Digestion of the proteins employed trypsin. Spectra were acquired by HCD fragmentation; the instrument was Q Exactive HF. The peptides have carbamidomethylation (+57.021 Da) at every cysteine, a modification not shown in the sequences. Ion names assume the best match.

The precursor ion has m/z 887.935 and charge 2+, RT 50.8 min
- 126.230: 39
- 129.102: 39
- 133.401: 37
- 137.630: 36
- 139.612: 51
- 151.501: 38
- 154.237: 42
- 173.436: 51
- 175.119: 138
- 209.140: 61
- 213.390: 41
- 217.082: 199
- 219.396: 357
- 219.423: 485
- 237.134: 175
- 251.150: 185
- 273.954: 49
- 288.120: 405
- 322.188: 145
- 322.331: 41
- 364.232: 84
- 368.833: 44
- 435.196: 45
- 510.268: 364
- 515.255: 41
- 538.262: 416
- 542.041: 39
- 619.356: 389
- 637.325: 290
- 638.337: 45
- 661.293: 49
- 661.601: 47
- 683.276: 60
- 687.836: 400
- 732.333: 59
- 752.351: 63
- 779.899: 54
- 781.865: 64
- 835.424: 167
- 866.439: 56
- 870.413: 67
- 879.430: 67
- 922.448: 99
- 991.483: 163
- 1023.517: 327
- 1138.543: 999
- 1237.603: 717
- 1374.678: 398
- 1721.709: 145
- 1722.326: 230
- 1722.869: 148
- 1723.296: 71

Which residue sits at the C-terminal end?
Arginine, R.

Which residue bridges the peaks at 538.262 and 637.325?
The separation is 99.063, consistent with valine (V) at residue mass 99.068.

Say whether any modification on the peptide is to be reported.
Nope.

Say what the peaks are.
175.119 [y1 +R], 619.356 [y5], 835.424 [y7 +SE], 922.448 [y8 +S], 1023.517 [y9 +T], 1138.543 [y10 +D], 1237.603 [y11 +V], 1374.678 [y12 +H], 687.836 [y12++], 779.899 [y14++ +AL], 217.082 [b2 +TD], 288.120 [b3 +A], 538.262 [b5 +LH], 637.325 [b6 +V], 752.351 [b7 +D], 510.268 [a5], 879.430 [prec-NH3++], 209.140 [internal HV-CO], 237.134 [internal HV], 251.150 [internal LH], 322.188 [internal ALH]

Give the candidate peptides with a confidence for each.
1. TDALHVDTSSEPLAYR: 99%

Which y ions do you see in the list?
y1, y5, y7, y8, y9, y10, y11, y12 and y14.